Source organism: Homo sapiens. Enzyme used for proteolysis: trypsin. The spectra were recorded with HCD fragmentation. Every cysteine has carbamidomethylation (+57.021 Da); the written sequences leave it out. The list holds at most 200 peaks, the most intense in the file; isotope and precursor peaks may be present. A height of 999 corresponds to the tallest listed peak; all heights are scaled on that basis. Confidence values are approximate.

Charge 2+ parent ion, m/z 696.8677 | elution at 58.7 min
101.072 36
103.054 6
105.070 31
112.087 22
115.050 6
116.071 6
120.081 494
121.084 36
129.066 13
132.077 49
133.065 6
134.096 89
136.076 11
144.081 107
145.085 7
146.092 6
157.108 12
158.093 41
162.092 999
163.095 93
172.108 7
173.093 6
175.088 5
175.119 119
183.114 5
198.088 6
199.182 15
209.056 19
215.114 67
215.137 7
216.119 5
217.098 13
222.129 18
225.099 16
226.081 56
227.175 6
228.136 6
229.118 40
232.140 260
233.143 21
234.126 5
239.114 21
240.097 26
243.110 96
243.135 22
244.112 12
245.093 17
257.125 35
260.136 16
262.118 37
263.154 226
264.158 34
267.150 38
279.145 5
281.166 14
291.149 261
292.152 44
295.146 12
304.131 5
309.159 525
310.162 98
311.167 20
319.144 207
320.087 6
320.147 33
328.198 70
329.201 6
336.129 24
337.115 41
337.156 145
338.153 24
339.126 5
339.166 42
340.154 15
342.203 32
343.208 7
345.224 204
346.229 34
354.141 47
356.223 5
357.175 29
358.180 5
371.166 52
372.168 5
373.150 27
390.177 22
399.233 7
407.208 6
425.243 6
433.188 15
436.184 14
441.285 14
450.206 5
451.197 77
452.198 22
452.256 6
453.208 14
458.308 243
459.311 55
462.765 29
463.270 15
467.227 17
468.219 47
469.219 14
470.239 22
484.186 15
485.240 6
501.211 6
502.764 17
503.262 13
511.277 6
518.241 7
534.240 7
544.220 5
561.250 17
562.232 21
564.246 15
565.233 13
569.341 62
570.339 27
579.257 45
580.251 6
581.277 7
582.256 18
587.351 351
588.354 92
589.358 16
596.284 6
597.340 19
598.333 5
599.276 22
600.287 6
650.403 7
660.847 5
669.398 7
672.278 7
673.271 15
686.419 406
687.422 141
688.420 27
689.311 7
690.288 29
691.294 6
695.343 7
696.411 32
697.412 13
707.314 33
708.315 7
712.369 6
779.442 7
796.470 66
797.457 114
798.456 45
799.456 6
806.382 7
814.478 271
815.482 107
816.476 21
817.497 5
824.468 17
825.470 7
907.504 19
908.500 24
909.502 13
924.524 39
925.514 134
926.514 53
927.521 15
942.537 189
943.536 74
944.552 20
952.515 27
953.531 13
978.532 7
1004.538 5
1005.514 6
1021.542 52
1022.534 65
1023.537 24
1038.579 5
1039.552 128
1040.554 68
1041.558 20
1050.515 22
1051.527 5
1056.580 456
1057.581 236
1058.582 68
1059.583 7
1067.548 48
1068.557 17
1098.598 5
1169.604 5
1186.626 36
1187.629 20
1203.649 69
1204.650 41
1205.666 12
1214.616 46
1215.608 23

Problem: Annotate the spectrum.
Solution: 101.072 = immonium Q, 112.087 = immonium R-NH3, 120.081 = immonium F, 121.084 = immonium F 13C, 157.108 = y1-H2O, 158.093 = y1-NH3, 162.092 = a1, 163.095 = a1 13C, 175.119 = y1, 199.182 = int. IL-CO, 215.114 = y2-NH3, 215.137 = int. EI-CO, 216.119 = y2-NH3 13C, 227.175 = int. IL, 228.136 = int. QV, 229.118 = int. VE, 232.140 = y2, 233.143 = y2 13C, 234.126 = int. FN-CO, 243.110 = int. NQ, 243.135 = int. EI, 244.112 = int. NQ 13C, 257.125 = int. QQ, 262.118 = int. FN, 309.159 = a2, 310.162 = a2 13C, 311.167 = a2 13C2, 319.144 = b2-H2O, 320.147 = b2-H2O 13C, 328.198 = y3-NH3, 329.201 = y3-NH3 13C, 337.156 = b2, 339.166 = int. QVE-H2O, 342.203 = int. VEI, 343.208 = int. VEI 13C, 345.224 = y3, 346.229 = y3 13C, 357.175 = int. QVE, 358.180 = int. QVE 13C, 371.166 = int. NQQ, 372.168 = int. NQQ 13C, 390.177 = int. FNQ, 399.233 = y7-NH3++, 433.188 = b3-H2O, 441.285 = y4-NH3, 451.197 = b3, 452.198 = b3 13C, 458.308 = y4, 459.311 = y4 13C, 462.765 = y8-H2O++, 463.270 = y8-H2O++ 13C, 470.239 = int. NQQV, 561.250 = b4-H2O, 562.232 = b4-NH3, 569.341 = y5-H2O, 570.339 = y5-H2O 13C, 579.257 = b4, 587.351 = y5, 588.354 = y5 13C, 589.358 = y5 13C2, 669.398 = y6-NH3, 686.419 = y6, 687.422 = y6 13C, 688.420 = y6 13C2, 689.311 = b5-H2O, 690.288 = b5-NH3, 691.294 = b5-NH3 13C, 707.314 = b5, 708.315 = b5 13C, 796.470 = y7-H2O, 797.457 = y7-NH3, 798.456 = y7-NH3 13C, 799.456 = y7-NH3 13C2, 806.382 = b6, 814.478 = y7, 815.482 = y7 13C, 924.524 = y8-H2O, 925.514 = y8-NH3, 926.514 = y8-NH3 13C, 927.521 = y8-NH3 13C2, 942.537 = y8, 943.536 = y8 13C, 1039.552 = y9-NH3, 1040.554 = y9-NH3 13C, 1041.558 = y9-NH3 13C2, 1056.580 = y9, 1057.581 = y9 13C, 1058.582 = y9 13C2, 1059.583 = y9 13C3, 1186.626 = y10-NH3, 1187.629 = y10-NH3 13C, 1203.649 = y10, 1204.650 = y10 13C

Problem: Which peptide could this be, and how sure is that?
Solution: [+42.0106]-FFNQQVEILGR
Confidence in the match: near certain

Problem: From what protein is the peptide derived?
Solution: Zona pellucida-binding protein 1 (ZPBP, Q9BS86), residues 269 to 279.

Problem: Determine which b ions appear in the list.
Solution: b2, b3, b4, b5 and b6.

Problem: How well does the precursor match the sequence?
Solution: Theory gives m/z 696.8672; the error is then +0.8 ppm.

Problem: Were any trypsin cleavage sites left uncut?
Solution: No, none.